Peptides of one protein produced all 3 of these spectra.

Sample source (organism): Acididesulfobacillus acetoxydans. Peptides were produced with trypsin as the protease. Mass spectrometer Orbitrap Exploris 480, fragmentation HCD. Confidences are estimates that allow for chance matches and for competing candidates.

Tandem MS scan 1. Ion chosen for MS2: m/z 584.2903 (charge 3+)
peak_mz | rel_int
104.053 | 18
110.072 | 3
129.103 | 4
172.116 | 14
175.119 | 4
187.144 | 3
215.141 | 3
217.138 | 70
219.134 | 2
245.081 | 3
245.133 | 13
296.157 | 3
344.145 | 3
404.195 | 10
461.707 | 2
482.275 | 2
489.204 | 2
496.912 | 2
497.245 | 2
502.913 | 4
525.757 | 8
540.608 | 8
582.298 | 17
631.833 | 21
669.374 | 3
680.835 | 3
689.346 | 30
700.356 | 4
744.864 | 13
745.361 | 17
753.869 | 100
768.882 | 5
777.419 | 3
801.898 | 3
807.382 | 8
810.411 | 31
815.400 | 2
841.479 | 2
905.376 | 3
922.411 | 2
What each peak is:
175.119  y1 +R
296.157  y4(2+) +ERM
807.382  y6 +SE
404.195  y6(2+)
922.411  y7 +D
461.707  y7(2+)
525.757  y8(2+) +K
582.298  y9(2+) +L
631.833  y10(2+) +V
689.346  y11(2+) +D
753.869  y12(2+) +E
502.913  y12(3+)
810.411  y13(2+) +I
540.608  y13(3+)
245.133  b2 +MI
489.204  b4 +ED
905.376  y7-NH3
680.835  y11-NH3(2+)
744.864  y12-H2O(2+)
745.361  y12-NH3(2+)
801.898  y13-NH3(2+)
217.138  a2
344.145  internal EDV
104.053  imm M
Proposed sequence: MIEDVLKDSEERMR
Chance of being right: 99%
Other candidates: none found

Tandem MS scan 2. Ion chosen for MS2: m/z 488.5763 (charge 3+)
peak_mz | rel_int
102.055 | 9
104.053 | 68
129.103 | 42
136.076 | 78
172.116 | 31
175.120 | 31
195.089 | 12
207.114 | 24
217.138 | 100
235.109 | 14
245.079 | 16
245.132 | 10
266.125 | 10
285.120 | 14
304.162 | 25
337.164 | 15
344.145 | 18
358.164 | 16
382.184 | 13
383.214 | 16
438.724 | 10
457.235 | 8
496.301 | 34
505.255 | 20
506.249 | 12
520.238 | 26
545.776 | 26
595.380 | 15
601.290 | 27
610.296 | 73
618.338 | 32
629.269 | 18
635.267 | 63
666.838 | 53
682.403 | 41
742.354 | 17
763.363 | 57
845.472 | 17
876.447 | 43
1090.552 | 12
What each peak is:
175.120  y1 +R
304.162  y2 +E
520.238  y4 +SE
635.267  y5 +D
763.363  y6 +K
382.184  y6(2+)
876.447  y7 +L
438.724  y7(2+)
1090.552  y9 +DV
545.776  y9(2+)
610.296  y10(2+) +E
666.838  y11(2+) +I
245.132  b2 +MI
601.290  y10-H2O(2+)
217.138  a2
245.079  internal ED
344.145  internal EDV
358.164  internal IED
457.235  internal IEDV
102.055  imm E
104.053  imm M
Proposed sequence: MIEDVLKDSEER
Chance of being right: 99%
Other candidates: none found
Likely also present: GHAAPALYSVLAHR, charge 3, m/z 488.27; its peaks: b2 195.089, b3 266.125, b4 337.164, y3 383.214, y4 496.301, b6 505.255, b7 618.338, y6 682.403

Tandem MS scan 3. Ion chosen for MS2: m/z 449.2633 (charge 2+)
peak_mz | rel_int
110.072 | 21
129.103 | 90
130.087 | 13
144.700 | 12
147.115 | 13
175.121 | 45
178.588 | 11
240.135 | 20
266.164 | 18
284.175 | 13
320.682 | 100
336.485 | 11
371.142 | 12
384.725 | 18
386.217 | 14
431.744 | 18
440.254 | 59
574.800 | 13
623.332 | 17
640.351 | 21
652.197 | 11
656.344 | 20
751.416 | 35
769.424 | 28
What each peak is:
147.115  y1 +K
284.175  y2 +H
656.344  y5 +EKD
769.424  y6 +L
751.416  b6
129.103  y1-H2O
130.087  y1-NH3
266.164  y2-H2O
440.254  precursor-H2O(2+)
110.072  imm H
Proposed sequence: KLEKDHK
Chance of being right: 99%
Other candidates: none found

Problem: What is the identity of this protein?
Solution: Ribosome-recycling factor (frr, A0A8S0WHA8).

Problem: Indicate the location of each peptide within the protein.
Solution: MIEDVLKDSEER (1-12), MIEDVLKDSEERMR (1-14), KLEKDHK (141-147).

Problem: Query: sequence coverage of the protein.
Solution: Covered: 21 of 185 residues = 11%.